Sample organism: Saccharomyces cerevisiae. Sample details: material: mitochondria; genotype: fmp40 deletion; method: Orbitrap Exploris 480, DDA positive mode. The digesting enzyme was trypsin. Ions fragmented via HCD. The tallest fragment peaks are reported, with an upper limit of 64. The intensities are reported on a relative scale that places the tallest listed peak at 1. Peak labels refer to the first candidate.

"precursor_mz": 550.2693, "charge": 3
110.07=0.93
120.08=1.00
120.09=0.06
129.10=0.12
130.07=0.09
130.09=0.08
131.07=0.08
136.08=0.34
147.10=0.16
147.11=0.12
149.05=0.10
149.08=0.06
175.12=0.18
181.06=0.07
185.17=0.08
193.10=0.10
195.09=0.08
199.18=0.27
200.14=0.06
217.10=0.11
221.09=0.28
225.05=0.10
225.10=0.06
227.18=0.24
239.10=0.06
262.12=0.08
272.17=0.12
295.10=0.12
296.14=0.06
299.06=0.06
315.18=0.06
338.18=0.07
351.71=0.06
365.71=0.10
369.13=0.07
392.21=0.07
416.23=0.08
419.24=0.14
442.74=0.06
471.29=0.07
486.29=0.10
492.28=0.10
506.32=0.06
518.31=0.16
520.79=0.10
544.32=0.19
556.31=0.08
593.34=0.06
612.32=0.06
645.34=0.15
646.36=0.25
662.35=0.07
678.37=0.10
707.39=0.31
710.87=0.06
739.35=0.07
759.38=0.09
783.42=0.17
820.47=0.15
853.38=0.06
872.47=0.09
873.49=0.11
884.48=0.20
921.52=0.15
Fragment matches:
y1 +R: 175.12
y2 +P: 272.17
y3 +F: 419.24
y4 +V: 518.31
y5 +Q: 646.36
y6 +H: 783.42
y6(2+): 392.21
y7 +T: 884.48
y7(2+): 442.74
y9(2+) +NI: 556.31
b2 +FN: 262.12
y5-17(2+): 315.18
y10-17(2+): 612.32
Imm-H: 110.07
Imm-F: 120.08
Best hit: FNM[Oxidation]ENITHQVFPR - firm, 99%
Molecular formula: C73H109N21O21S | Calculated mass: 1647.7828 Da | Precursor mass error: +2.0 ppm | Bonds covered: 9 of 12 | From protein: Cytochrome B pre-mRNA-processing protein 2 (CBP2, P03874) | Location: 25-37 | Protein's organism: Saccharomyces cerevisiae
Probably mixed in: TGHALLHTLYGQALR (3+, m/z 550.98): b3 296.14, y5 544.32, b6 593.34, y6 707.39, y7 820.47, y8 921.52